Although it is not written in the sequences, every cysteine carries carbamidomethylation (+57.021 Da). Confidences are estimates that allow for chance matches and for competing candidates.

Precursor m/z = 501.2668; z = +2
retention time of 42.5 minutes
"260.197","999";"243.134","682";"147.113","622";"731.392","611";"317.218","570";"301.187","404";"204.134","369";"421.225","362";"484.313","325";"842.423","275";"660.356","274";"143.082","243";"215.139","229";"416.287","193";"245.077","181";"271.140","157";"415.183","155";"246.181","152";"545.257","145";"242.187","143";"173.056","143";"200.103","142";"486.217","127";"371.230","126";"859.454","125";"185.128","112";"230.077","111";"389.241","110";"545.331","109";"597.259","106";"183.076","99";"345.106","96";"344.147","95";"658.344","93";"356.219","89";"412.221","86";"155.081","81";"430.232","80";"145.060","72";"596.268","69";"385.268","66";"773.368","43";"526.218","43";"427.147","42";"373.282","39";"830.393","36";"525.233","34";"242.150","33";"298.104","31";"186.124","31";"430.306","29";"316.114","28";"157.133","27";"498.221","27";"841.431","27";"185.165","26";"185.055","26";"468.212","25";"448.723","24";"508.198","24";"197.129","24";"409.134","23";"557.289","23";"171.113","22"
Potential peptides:
* AAQADEVAVK (secure)
Mods: none; Elemental formula: C42H72N12O16; Theoretical neutral mass: 1000.5189 Da; Explained intensity: 41%; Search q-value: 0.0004; Stretches of unproven order: none
Peaks accounted for: 147.113 [y(1)] | 731.392 [y(7)] | 317.218 [y(3)] | 421.225 [y(8)-H2O(2+)] | 842.423 [y(8)-NH3] | 660.356 [y(6)] | 143.082 [b(2)] | 416.287 [y(4)] | 271.140 [b(3)] | 415.183 [int(ADEV)] | 246.181 [y(2)] | 859.454 [y(8)] | 545.331 [y(5)] | 344.147 [int(DEV)] | 430.232 [y(8)(2+)] | 298.104 [int(ADE-H2O)] | 316.114 [int(ADE)]

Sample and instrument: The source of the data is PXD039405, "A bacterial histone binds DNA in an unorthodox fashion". Cleavage enzyme: trypsin. Precursor fragmentation: HCD.